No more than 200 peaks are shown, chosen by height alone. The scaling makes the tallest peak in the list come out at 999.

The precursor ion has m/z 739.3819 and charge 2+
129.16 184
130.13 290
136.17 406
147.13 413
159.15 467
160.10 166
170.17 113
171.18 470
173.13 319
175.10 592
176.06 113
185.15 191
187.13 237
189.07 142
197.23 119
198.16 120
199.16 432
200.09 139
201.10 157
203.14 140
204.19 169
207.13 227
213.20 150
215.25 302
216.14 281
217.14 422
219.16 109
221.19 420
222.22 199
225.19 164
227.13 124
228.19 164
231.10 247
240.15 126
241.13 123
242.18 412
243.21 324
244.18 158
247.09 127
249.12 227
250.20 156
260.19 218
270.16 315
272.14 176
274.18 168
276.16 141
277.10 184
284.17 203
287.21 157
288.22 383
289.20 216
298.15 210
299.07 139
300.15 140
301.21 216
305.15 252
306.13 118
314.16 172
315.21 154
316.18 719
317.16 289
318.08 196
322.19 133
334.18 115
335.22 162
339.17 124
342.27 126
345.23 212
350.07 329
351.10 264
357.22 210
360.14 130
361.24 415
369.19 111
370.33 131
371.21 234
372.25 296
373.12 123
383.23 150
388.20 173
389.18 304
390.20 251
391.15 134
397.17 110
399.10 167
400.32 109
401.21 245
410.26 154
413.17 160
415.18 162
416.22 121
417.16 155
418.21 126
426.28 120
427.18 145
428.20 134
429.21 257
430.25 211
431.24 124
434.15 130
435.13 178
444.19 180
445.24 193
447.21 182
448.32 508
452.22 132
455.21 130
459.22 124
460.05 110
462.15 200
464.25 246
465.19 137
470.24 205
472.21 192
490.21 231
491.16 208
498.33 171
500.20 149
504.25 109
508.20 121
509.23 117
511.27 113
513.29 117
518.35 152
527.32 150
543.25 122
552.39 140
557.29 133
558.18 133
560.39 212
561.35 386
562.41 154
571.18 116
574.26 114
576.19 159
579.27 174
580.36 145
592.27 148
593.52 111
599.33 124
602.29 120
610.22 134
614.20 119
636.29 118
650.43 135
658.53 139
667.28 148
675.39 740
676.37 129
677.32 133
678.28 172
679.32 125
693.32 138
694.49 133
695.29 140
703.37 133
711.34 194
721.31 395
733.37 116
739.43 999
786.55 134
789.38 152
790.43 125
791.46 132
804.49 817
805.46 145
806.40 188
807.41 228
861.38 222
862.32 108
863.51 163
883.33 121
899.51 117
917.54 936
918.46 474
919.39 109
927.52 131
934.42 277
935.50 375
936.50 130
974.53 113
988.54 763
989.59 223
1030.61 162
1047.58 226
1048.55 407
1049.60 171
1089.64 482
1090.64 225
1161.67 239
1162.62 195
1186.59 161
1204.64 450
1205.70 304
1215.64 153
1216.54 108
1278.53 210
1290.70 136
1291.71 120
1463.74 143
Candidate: ACVDTALENLSTLK
Match confidence: almost certain
Alternatives: none in contention
Modified residues: none
Formula: C62H108N16O23S
Precursor mass error: -0.1 ppm
Intensity explained: 24%
Bonds covered: 12 of 13
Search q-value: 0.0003
Species: Mus musculus
Residues whose order the peaks leave open: A1-C2
Fragment ions:
* 129.16 = y1-18
* 147.13 = y1
* 175.10 = b2
* 242.18 = y2-18
* 260.19 = y2
* 274.18 = b3
* 361.24 = y3
* 371.21 = b4-18
* 389.18 = b4
* 448.32 = y4
* 472.21 = b5-18
* 490.21 = b5
* 543.25 = b6-18
* 561.35 = y5
* 562.41 = y5 isotope
* 675.39 = y6
* 676.37 = y6 isotope
* 804.49 = y7
* 805.46 = y7 isotope
* 899.51 = y8-18 or b9-18
* 917.54 = y8
* 918.46 = y8 isotope
* 988.54 = y9
* 989.59 = y9 isotope
* 1089.64 = y10
* 1090.64 = y10 isotope
* 1204.64 = y11
* 1205.70 = y11 isotope

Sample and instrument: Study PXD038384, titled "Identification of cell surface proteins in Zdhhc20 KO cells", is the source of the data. The sample derives from Mus musculus. The sample: material: pancreatic cancer cells; genotype: wild type (parental); extract: cell surface biotinylation enrichment. Protein digestion was performed with trypsin. Fragmentation by HCD; spectra measured on Orbitrap Fusion Lumos. The fragment scans are low resolution (about ±0.5 m/z).